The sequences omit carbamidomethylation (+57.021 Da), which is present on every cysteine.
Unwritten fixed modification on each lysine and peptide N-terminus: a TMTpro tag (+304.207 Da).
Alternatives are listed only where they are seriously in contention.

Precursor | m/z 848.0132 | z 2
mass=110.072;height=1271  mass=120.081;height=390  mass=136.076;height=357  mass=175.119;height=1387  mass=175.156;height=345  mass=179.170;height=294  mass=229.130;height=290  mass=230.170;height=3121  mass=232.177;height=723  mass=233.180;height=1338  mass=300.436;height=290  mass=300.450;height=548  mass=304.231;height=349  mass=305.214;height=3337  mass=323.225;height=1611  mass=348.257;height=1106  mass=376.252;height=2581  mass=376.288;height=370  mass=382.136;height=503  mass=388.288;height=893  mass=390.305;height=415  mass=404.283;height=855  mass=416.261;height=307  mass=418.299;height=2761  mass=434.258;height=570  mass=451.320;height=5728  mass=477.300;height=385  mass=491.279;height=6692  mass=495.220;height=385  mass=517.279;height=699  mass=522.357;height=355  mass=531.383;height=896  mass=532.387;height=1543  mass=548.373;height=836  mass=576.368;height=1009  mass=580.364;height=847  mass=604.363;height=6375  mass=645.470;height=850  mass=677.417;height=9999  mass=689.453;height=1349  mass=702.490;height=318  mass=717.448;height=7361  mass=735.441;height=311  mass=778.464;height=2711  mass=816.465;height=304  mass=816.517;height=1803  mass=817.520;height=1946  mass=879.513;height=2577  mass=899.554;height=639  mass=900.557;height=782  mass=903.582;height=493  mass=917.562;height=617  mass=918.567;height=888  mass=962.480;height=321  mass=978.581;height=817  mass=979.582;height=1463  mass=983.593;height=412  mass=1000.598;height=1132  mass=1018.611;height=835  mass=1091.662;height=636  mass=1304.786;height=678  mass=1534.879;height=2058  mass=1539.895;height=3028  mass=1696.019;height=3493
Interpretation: ADLIVTTPEK, confident
Modifications: only the fixed ones; Molecular formula: C64[13C]14H133N13[15N]4O23; Mass error: +0.4 ppm; Backbone bonds with an ion: 9 of 9; Source protein: Activating signal cointegrator 1 complex subunit 3 (ASCC3, Q8N3C0); Location: 1421-1430; Observed mass: 1694.012 Da; Residues whose order the peaks leave open: none
Peak annotations: {"y1": 451.320, "y2": 580.364, "y3": 677.417, "y4": 778.464, "y5": 879.513, "y6": 978.581, "y7": 1091.662, "b1": 376.252, "b2": 491.279, "b3": 604.363, "b4": 717.448, "b5": 816.517, "b6": 917.562, "b7": 1018.611, "b6-H2O": 899.554, "b7-H2O": 1000.598, "a1": 348.257, "a3": 576.368, "a4": 689.453, "cleaved tag": 305.214}

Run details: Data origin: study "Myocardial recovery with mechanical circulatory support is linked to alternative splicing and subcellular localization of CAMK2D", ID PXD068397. The origin of the sample is Homo sapiens. enzyme=trypsin. Instrument for these spectra: Q Exactive HF-X. Processing: isotope clusters collapsed and converted to charge 1; other peaks left as measured.